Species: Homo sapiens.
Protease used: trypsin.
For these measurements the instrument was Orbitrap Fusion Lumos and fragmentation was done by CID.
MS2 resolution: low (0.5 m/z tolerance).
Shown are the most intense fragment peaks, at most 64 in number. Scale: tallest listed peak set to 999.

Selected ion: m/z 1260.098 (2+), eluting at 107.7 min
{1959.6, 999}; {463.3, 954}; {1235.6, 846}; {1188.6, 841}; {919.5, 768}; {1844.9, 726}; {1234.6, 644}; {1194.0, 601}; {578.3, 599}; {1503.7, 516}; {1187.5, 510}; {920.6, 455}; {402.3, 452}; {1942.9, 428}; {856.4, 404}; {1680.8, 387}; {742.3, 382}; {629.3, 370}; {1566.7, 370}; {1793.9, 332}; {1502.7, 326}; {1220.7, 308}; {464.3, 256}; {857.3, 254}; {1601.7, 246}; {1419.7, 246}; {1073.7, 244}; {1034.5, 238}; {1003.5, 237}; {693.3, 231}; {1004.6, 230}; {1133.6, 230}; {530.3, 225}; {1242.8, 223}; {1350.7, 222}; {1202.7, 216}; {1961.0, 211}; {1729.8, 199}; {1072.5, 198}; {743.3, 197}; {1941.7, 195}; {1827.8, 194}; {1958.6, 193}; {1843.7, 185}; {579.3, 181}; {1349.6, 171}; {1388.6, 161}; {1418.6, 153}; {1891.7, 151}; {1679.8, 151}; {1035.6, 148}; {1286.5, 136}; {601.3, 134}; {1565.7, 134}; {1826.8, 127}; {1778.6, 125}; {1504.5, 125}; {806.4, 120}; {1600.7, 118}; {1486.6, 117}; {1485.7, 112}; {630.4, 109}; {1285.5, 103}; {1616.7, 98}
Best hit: (+229.16)-GDQVLNFS(+79.97)DAEDLIDDSK(+229.16)
Probability: 99%
Competing matches: -
PTMs: a TMT 6/10/11-plex tag on the N-terminus, phosphorylation on S8 and a TMT 6/10/11-plex tag on K18
Bonds covered: 14 of 17
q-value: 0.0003
Source protein: Microspherule protein 1 (MCRS1, Q96EZ8)
Protein's organism: Homo sapiens
Identified fragments:
b2: 402.3
y2: 463.3
y2 13C: 464.3
b3: 530.3
y3: 578.3
y3 13C: 579.3
a4: 601.3
b4: 629.3
b4 13C: 630.4
y4: 693.3
b5: 742.3
b5 13C: 743.3
y5: 806.4
b6: 856.4
b6 13C: 857.3
y6: 919.5
y6 13C: 920.6
b7: 1003.5
y7: 1034.5
y7 13C: 1035.6
b8-H3PO4: 1072.5
b9-H3PO4: 1187.5
y9: 1234.6
b9: 1285.5
y10: 1349.6
y11-H3PO4: 1418.6
b11: 1485.7
b11 13C: 1486.6
b12-H3PO4: 1502.7
y12-H3PO4: 1565.7
b12: 1600.7
y13-H3PO4: 1679.8
b14: 1826.8
b15-H3PO4: 1843.7
b15: 1941.7